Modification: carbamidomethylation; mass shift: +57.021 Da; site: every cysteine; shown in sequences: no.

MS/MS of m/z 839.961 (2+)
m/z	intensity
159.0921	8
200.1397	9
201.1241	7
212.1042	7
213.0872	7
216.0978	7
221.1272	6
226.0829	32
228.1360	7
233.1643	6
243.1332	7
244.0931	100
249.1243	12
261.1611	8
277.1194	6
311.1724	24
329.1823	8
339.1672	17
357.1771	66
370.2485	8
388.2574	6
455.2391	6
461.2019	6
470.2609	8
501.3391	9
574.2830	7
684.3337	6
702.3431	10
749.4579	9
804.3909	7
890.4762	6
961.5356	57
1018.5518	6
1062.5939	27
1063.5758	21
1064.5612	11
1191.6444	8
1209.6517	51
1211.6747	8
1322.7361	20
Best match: ENIIFTPDFTLQLK
Match confidence: 99%
Matched intensity: 73% | Bond coverage: 7 of 13 | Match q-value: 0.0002 | Precursor neutral mass: 1677.907 Da | Residues whose order the peaks leave open: E1-N2, F5-T6, P7-D8, F9-T10, Q12-K14
Marked peaks:
388.2574: y3+
501.3391: y4+
749.4579: y6+
961.5356: y8+
1209.6517: y10+
1322.7361: y11+
244.0931: b2+
357.1771: b3+
470.2609: b4+
1191.6444: y10-H2O+
226.0829: b2-H2O+
339.1672: b3-H2O+
216.0978: a2+
329.1823: a3+
200.1397: internal NI-CO
213.0872: internal PD
221.1272: internal FT-CO
228.1360: internal NI
233.1643: internal IF-CO
249.1243: internal FT
261.1611: internal IF
461.2019: internal FTPD
702.3431: internal PDFTLQ

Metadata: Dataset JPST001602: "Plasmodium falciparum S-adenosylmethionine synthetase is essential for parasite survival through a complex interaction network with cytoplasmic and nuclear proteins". Sample conditions: organism: Plasmodium falciparum; strain: NF54; extract: streptavidin pull-down of biotinylated proteins; method: nanoLC-MS/MS Orbitrap Exploris 480 DDA positive mode. For digestion, trypsin was used. Precursor fragmentation: HCD.